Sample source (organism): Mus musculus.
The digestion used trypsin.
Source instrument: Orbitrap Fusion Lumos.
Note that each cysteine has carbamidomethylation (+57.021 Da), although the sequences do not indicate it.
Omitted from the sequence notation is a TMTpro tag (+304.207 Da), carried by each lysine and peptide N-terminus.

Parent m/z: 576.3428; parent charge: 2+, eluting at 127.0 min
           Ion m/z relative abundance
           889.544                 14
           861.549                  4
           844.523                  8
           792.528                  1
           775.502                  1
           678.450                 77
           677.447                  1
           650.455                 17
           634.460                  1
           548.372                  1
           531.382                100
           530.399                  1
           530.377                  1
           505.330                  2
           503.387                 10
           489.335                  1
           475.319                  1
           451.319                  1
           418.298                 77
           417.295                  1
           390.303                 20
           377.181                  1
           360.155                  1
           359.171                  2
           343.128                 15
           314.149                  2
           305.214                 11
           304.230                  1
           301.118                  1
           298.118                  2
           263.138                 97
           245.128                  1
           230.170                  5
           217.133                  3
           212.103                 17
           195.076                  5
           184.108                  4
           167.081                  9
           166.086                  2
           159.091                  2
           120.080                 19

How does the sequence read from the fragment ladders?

The precursor ion (m/z 576.3428, charge 2+) has a neutral mass of 1150.671 Da.

y series, read from the C-terminus, starting from water plus a proton (19.018):
y1 166.086: +147.068 = F
y2 263.138: +97.052 = P
y3 377.181: +114.043 = N
Delta mass, final y ion to intact peptide (MH+): 774.50 = a gap, not read here

b ladder (N-terminus first), start = proton (1.007):
b1 418.298: +417.291 = L/I with the terminal +304.21
b2 531.382: +113.084 = L/I
b3 678.450: +147.068 = F
b4 775.502: +97.052 = P
b5 889.544: +114.042 = N
The gap from the last b ion to the whole peptide (MH+, less water) is 244.12, which corresponds to a gap that may be F + P, or L/I + M (this step gives no order)

It matches LIFPNPF, which is 1150.671 Da by calculation. The masses do not tell L from I, so that choice is not read from the ladders.

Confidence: very likely
Fragment annotation:
m/z 531.382: b2
m/z 263.138: y2
m/z 678.450: b3
m/z 418.298: b1
m/z 390.303: a1
m/z 120.080: immonium F
m/z 650.455: a3
m/z 212.103: internal-PN
m/z 889.544: b5
m/z 305.214: intact tag
m/z 503.387: a2
m/z 861.549: a5
m/z 184.108: internal-PN-CO
m/z 359.171: y3-H2O
m/z 166.086: y1
m/z 360.155: y3-NH3
m/z 377.181: y3
m/z 245.128: y2-H2O
m/z 775.502: b4